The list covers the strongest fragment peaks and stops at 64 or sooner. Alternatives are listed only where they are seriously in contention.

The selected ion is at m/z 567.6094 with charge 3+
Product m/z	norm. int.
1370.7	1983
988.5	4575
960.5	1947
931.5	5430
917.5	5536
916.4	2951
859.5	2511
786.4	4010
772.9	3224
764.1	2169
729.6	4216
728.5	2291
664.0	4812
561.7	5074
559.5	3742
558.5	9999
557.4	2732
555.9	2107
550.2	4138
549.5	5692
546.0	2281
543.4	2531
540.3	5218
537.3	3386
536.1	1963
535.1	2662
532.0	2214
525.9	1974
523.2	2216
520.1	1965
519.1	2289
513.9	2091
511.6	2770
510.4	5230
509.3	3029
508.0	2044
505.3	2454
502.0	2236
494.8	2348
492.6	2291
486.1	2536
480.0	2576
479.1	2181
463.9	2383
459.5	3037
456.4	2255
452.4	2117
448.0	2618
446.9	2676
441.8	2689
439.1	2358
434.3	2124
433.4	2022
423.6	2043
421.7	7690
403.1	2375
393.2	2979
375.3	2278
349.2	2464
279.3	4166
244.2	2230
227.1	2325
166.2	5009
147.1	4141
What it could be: {"SRMGPSGGEGVEPERR": "confident"}
Calculated mass: 1699.8060 Da
Intensity explained: 25%
Bonds covered: 9 of 15
From protein: LIM and SH3 domain protein 1 (Lasp1, Q61792)
Position in protein: 129-144
Species: Mus musculus
Peak identities: precursor-H2O^3 at 561.7, y_2^2 at 166.2, y_13^2 at 664.0, y_14^2 at 729.6, y_4^2 at 279.3, y_6^2 at 393.2, b_10 at 916.4, y_4 at 557.4, y_8^2 at 486.1, y_10^2 at 543.4, b_9 at 859.5, b_2-NH3 at 227.1, b_3 at 375.3, b_2 at 244.2, b_15^2 at 764.1, b_14 at 1370.7

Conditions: Sample organism: Mus musculus. Cell surface proteins biotinylated with Sulfo-NHS-SS-biotin and enriched, then digested; about 1 µg loaded on Evotips and separated on an Evosep One (15 cm column, 44 min) coupled to an Orbitrap Fusion Lumos, positive mode, with ion trap CID MS2. Recorded for this sample: material: pancreatic cancer cells; genotype: wild type (parental); extract: cell surface biotinylation enrichment. For digestion, trypsin was used. Tandem mass spectra were obtained on Orbitrap Fusion Lumos by means of HCD fragmentation. Fragments were measured at unit resolution, so match them within 0.5 m/z.